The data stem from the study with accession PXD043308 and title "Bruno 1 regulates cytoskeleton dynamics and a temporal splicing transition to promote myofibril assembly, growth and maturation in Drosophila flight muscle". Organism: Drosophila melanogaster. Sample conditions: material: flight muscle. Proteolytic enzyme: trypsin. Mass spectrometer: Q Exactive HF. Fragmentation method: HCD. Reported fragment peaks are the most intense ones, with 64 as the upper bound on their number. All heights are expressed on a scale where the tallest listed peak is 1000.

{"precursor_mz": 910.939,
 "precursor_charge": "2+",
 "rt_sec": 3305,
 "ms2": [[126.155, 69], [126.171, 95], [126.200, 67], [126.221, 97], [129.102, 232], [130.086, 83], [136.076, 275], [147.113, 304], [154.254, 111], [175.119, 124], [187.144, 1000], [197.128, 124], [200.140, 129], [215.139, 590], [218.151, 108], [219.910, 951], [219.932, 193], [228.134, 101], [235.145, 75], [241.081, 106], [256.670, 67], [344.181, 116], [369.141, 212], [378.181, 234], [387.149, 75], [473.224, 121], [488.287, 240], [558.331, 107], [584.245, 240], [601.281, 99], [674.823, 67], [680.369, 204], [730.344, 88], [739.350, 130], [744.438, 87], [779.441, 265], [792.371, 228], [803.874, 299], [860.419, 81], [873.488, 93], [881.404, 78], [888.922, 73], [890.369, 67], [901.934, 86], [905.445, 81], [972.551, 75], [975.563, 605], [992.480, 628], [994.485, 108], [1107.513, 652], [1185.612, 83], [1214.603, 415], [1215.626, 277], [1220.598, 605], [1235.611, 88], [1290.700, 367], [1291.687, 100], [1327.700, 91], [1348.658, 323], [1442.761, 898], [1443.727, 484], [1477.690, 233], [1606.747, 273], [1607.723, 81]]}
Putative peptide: TLEEQIDSLREEC[Carbamidomethyl]AK
Probability: 99%
Could also be: nothing close
Elemental formula: C74H125N21O30S | Calculated monoisotopic mass: 1819.8622 Da | Explained intensity: 51% | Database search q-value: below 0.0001 | Organism: Drosophila melanogaster | Neutral mass: 1819.863 Da | Residues whose order the peaks leave open: none
Interpreted peaks: y1-H2O at 129.102; y1-NH3 at 130.086; y1 at 147.113; a2 at 187.144; b2-H2O at 197.128; y2-H2O at 200.140; b2 at 215.139; y2 at 218.151; b3 at 344.181; internal-EEQ-H2O at 369.141; y3 at 378.181; internal-EEQ at 387.149; b4 at 473.224; b5-NH3 at 584.245; b5 at 601.281; y11++ at 674.823; y12-H2O++ at 730.344; y12++ at 739.350; y6 at 792.371; y13++ at 803.874; y14++ at 860.419; parent-H2O++ at 901.934; y7 at 905.445; y8 at 992.480; y9 at 1107.513; b10 at 1185.612; y10 at 1220.598; y11 at 1348.658; y12 at 1477.690; y13 at 1606.747